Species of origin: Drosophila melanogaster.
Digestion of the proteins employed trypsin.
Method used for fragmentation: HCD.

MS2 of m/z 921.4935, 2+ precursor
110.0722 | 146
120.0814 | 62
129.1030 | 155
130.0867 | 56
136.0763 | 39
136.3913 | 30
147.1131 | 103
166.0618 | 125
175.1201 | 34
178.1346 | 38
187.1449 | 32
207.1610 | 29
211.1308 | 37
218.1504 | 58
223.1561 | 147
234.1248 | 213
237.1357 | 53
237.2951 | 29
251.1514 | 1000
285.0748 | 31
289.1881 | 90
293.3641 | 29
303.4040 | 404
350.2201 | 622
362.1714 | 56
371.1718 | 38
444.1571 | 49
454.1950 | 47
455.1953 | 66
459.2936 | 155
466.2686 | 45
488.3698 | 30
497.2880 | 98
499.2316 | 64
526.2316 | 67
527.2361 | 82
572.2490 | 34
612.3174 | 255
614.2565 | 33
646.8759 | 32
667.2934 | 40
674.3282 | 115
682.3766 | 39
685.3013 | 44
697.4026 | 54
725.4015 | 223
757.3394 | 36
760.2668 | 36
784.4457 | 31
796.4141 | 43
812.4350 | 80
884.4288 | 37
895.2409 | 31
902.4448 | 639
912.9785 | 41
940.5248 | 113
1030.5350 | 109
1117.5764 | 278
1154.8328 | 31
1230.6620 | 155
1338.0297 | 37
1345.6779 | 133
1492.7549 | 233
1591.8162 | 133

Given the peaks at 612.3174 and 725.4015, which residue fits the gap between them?
The observed gap, 113.0841, agrees with the residue mass of leucine or isoleucine (L/I), 113.0841.

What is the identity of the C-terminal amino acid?
Lysine, written K.

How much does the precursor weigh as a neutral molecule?
Mass (neutral) 1840.972 Da, computed as (m/z − 1.00728) × 2.

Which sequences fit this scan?
LHVFDISKPAC[Carbamidomethyl]DGLAAK
Confidence: highly likely

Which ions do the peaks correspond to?
251.1514 is b2, 902.4448 is y9, 350.2201 is b3, 1117.5764 is y11, 612.3174 is b5, 1492.7549 is y14, 725.4015 is b6, 129.1030 is y1-18, 459.2936 is y5, 1230.6620 is y12, 223.1561 is a2, 110.0722 is H immonium, 1345.6779 is y13, 1591.8162 is y15, 940.5248 is b8, 1030.5350 is y10, 147.1131 is y1, 497.2880 is b4, 289.1881 is y3, 812.4350 is b7, 499.2316 is int. HVFD, 120.0814 is F immonium, 218.1504 is y2, 130.0867 is y1-17, 362.1714 is int. VFD, 697.4026 is a6, 237.1357 is int. HV, 444.1571 is int. PAC[Carbamidomethyl]D, 796.4141 is y15^2, 912.9785 is precursor-17^2, 884.4288 is y9-18

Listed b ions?
b2, b3, b4, b5, b6, b7 and b8.

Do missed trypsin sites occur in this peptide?
Zero missed sites.

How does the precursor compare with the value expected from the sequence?
The m/z should be 921.4826 in theory, so the error is +11.9 ppm.